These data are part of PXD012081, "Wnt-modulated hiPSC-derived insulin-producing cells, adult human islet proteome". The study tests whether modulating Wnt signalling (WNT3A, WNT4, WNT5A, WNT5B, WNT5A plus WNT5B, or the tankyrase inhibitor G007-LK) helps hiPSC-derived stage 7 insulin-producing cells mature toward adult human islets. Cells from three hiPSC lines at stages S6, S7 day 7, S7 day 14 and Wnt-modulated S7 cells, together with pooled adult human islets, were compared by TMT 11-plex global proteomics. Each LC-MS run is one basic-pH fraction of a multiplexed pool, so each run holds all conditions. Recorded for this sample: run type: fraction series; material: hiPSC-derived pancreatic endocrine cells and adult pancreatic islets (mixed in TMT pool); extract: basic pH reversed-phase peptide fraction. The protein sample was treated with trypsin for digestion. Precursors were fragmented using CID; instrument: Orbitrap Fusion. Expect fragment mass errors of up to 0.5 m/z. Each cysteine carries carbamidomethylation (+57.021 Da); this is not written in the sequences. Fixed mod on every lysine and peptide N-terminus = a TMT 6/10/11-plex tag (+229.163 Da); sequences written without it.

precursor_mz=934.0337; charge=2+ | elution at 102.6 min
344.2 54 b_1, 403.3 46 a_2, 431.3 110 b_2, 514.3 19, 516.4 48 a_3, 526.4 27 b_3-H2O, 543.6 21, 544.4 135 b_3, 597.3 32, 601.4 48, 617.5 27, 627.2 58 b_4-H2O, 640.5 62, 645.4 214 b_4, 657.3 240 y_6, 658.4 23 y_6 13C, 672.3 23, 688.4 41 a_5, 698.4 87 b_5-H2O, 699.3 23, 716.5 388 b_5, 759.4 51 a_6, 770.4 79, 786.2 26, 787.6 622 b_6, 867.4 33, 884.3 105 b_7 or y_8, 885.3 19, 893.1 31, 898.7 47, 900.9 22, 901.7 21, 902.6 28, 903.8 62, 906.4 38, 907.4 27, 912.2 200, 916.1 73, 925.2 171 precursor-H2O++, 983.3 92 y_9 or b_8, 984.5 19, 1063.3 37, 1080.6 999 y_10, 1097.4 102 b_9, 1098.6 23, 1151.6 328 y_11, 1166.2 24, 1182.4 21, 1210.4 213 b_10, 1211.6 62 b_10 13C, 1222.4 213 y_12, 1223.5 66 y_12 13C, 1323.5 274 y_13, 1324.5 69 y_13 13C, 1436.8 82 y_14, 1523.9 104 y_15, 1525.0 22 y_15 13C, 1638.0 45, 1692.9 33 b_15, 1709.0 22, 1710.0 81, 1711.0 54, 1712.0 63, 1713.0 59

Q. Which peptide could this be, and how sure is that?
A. NSLTAAPVNLPGTNLR (secure, 99%)